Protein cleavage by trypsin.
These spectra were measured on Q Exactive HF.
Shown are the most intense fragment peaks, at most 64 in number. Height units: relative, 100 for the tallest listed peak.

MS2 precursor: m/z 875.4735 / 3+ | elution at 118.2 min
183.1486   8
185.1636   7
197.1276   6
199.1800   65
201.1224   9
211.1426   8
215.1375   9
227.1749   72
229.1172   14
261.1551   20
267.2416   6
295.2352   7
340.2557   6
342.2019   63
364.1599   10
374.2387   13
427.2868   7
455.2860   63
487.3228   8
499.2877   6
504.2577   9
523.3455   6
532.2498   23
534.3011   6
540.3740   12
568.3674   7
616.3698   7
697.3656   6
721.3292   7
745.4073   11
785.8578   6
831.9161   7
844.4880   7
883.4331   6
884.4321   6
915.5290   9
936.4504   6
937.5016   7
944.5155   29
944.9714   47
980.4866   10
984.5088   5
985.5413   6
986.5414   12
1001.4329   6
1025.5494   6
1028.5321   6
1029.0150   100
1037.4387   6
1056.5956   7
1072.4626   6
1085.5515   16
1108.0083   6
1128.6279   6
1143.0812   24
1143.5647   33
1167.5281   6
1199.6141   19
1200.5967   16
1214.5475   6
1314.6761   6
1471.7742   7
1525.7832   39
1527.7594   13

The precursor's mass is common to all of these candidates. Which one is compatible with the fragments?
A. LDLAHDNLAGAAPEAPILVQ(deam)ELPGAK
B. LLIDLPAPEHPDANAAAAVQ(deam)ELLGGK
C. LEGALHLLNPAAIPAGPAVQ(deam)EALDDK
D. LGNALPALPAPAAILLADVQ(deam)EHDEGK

Answer: B
b and y ions that find a matching peak: 2 for A, 21 for B, 1 for C and 0 for D.

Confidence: firm, 98%
Assignments: 183.1486 -> LP-28 internal; 199.1800 -> a2; 201.1224 -> ID-28 internal; 211.1426 -> LP internal; 227.1749 -> b2; 229.1172 -> ID internal; 261.1551 -> y3; 340.2557 -> b3; 342.2019 -> LID internal; 364.1599 -> PEH internal; 374.2387 -> y4; 455.2860 -> b4; 487.3228 -> y5; 532.2498 -> PAPEH internal; 540.3740 -> a5; 568.3674 -> b5; 616.3698 -> y6; 745.4073 -> y7; 831.9161 -> y17^2+; 844.4880 -> y8; 915.5290 -> y9; 936.4504 -> y19-17^2+; 944.9714 -> y19^2+; 980.4866 -> y20^2+; 986.5414 -> y10; 1029.0150 -> y21^2+; 1085.5515 -> y22^2+; 1128.6279 -> y12; 1143.0812 -> y23^2+; 1199.6141 -> y24^2+; 1525.7832 -> y16